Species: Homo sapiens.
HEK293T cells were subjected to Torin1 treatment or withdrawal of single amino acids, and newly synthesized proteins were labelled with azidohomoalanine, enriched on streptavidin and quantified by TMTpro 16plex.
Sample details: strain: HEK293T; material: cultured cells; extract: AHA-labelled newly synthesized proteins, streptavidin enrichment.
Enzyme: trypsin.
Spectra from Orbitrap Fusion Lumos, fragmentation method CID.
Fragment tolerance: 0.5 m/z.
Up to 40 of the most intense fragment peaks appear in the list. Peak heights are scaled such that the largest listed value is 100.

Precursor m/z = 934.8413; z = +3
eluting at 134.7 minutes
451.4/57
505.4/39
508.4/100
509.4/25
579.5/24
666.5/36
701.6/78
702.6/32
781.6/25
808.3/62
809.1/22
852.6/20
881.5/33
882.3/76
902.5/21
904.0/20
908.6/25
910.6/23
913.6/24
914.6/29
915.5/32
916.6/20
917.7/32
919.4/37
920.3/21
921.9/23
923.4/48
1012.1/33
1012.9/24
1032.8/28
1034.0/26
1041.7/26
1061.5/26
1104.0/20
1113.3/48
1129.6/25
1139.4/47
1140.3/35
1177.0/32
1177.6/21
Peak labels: 508.4 = y2; 701.6 = b4; 808.3 = b13++; 451.4 = y1; 505.4 = b2; 666.5 = y4; 881.5 = b14++; 702.6 = b4 isotope; 1177.0 = b20++; 1041.7 = y7; 781.6 = y5; 509.4 = y2 isotope; 913.6 = b6; 579.5 = y3; 910.6 = y6-H2O
Interpretation: (+304.21)-TVPVPDTGDSVELFIFDSAGK(+304.21) [high]
Intensity explained: 45%
Cleavages seen: 10 of 20
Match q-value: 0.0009
Measured neutral mass: 2801.502 Da